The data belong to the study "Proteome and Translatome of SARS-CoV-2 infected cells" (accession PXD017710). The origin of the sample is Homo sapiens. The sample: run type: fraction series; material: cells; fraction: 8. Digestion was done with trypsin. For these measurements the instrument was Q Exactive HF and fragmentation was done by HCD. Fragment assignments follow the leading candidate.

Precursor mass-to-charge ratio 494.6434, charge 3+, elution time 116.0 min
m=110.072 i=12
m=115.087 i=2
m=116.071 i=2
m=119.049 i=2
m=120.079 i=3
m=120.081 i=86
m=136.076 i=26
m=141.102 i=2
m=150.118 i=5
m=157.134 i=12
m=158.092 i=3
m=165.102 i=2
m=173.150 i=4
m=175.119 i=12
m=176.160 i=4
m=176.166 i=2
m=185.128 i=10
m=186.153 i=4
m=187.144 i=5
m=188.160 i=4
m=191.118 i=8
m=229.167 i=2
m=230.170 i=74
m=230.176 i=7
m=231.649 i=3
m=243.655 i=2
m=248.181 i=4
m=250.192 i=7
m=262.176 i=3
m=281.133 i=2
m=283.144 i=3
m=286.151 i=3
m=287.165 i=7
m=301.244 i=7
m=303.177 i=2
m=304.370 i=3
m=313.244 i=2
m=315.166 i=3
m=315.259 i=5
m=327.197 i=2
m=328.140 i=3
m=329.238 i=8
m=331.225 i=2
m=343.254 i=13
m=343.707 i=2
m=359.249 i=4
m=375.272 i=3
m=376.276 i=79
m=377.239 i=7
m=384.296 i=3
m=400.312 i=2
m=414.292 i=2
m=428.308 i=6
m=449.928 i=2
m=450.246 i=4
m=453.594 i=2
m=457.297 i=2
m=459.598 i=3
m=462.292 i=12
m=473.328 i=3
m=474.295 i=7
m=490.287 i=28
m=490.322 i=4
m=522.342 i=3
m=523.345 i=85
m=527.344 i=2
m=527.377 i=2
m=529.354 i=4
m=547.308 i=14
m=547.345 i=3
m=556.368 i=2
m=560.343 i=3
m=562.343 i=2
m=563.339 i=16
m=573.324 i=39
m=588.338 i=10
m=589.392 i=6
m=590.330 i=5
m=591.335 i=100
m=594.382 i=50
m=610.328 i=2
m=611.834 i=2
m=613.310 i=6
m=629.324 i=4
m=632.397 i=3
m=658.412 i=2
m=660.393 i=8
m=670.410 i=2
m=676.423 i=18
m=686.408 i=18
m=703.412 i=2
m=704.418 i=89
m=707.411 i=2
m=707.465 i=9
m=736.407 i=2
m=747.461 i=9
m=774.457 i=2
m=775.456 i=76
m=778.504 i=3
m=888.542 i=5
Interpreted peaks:
376.276  y1
523.345  y2
262.176  y2^2
594.382  y3
707.465  y4
778.504  y5
490.287  b2
591.335  b3
704.418  b4
775.456  b5
888.542  b6
359.249  y1-17
573.324  b3-18
686.408  b4-18
462.292  a2
563.339  a3
676.423  a4
747.461  a5
157.134  LA-28 internal
185.128  LA internal
120.081  immonium F
136.076  immonium Y
230.170  intact tag
Peptide candidates:
1. (tmt)-PYTLALAFK(tmt) (high, 99%)
Modified residues: a TMT 6/10/11-plex tag on the N-terminus and a TMT 6/10/11-plex tag on K9; Precursor mass error: +1.6 ppm; Intensity explained: 74%; Backbone bonds with an ion: 7 of 8; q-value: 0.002; Source protein: 5-formyltetrahydrofolate cyclo-ligase (MTHFS, P49914); Species: Homo sapiens; Order not fixed by the main ion series: P1-Y2